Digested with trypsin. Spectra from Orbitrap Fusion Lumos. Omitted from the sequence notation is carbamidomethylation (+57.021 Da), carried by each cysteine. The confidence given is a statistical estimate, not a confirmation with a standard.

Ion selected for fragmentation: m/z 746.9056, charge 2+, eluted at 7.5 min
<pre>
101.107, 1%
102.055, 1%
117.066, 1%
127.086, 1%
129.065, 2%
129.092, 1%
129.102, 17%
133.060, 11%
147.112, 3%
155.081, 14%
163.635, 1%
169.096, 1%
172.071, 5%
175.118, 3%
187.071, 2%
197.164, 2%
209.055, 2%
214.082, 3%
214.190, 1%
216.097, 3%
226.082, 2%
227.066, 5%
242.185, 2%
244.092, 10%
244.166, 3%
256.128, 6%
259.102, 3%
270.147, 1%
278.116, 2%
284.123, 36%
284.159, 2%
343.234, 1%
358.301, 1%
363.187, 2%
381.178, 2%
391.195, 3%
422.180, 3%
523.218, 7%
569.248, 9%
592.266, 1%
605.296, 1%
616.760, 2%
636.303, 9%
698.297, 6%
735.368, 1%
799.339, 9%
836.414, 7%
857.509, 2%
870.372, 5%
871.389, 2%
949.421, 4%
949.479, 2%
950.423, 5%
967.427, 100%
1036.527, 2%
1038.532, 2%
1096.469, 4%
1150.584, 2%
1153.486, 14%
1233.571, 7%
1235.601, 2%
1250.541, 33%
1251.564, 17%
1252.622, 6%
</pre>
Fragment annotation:
147.11: y1 +K
363.19: y3 +SE
523.22: y4 +C
636.30: y5 +L
735.37: y6 +V
836.41: y7 +T
1036.53: y9 +SL
1150.58: y10 +N
242.19: b2 +KI
343.23: b3 +T
857.51: b8
129.10: y1-H2O
101.11: a1
214.19: a2
102.06: imm E
ID: KITNSLTVLCSEK 90%
Monoisotopic mass: 1491.7967 Da
Backbone bonds with an ion: 9 of 12
Order taken from the database: K1-I2, S5-L6, S11-E12